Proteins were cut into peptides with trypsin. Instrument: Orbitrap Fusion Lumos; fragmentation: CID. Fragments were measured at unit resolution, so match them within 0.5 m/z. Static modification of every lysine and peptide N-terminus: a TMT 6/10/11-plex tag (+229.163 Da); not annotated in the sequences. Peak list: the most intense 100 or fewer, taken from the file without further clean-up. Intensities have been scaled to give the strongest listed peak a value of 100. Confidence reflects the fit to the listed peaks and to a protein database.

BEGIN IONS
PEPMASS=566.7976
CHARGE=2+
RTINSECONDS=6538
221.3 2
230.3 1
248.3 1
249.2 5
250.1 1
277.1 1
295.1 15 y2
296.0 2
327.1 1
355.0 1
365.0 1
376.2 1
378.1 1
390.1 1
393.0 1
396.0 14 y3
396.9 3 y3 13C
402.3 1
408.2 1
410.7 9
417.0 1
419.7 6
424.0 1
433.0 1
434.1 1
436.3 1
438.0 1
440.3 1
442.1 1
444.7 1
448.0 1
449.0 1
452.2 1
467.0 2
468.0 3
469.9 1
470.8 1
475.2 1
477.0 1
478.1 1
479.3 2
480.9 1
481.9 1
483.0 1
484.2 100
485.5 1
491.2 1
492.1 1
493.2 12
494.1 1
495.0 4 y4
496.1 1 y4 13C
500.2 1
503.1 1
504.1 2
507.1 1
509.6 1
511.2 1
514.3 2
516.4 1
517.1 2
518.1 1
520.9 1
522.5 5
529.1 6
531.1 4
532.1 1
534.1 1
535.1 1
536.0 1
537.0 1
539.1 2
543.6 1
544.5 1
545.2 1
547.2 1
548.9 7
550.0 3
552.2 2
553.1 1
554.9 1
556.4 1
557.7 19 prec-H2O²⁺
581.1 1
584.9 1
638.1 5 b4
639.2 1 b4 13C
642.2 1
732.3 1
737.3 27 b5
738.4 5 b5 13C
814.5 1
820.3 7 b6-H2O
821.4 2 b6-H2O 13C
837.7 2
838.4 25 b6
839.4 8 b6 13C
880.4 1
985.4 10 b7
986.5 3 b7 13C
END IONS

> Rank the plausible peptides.
GFGFVTFE (prob. 99%)

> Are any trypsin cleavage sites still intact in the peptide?
None present.

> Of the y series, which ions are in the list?
y2, y3 and y4.

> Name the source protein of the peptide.
RNA-binding protein Musashi homolog 1 (MSI1, O43347), residues 151 to 158 (shared; other genes: 5).